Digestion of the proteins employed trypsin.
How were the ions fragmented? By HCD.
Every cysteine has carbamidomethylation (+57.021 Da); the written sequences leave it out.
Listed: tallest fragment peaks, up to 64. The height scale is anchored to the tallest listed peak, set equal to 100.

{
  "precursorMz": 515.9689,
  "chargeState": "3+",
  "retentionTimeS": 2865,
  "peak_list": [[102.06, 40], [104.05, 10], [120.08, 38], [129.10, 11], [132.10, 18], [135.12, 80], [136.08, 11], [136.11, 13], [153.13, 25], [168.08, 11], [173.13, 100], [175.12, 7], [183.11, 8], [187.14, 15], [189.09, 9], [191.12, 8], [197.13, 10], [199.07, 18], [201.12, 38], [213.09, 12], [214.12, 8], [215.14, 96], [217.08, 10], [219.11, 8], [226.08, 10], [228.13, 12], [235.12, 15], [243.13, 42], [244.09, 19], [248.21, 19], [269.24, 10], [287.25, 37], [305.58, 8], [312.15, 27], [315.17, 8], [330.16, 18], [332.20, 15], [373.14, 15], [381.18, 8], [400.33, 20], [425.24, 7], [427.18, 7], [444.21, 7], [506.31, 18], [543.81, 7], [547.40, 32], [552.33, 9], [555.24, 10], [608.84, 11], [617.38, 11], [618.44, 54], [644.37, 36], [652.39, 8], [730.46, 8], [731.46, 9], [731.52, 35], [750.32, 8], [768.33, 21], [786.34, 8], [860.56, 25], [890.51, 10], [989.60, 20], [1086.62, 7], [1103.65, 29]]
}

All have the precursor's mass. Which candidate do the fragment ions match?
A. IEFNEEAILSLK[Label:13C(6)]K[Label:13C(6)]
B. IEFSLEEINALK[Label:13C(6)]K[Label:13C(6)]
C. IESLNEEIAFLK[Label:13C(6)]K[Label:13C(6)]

Option C.

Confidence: very high
Identified fragments:
* 102.06 = imm(E)
* 120.08 = imm(F)
* 135.12 = y1-H2O
* 136.11 = y1-NH3
* 153.13 = y1
* 173.13 = int. SL-CO
* 183.11 = int. SL-H2O
* 189.09 = int. ES-CO
* 191.12 = int. AF-CO
* 199.07 = int. ES-H2O
* 201.12 = int. SL
* 215.14 = a2
* 217.08 = int. ES
* 219.11 = int. AF
* 226.08 = int. NE-H2O
* 228.13 = int. LN
* 243.13 = b2
* 244.09 = int. NE
* 248.21 = int. LK[Label:13C(6)]
* 269.24 = y2-H2O
* 287.25 = y2
* 312.15 = b3-H2O
* 315.17 = int. SLN
* 330.16 = b3
* 332.20 = int. IAF
* 373.14 = int. NEE
* 400.33 = y3
* 425.24 = b4-H2O
* 444.21 = int. ESLN
* 543.81 = y9-NH3++
* 547.40 = y4
* 552.33 = y9++
* 618.44 = y5
* 652.39 = y11++
* 731.52 = y6
* 860.56 = y7
* 989.60 = y8
* 1086.62 = y9-NH3
* 1103.65 = y9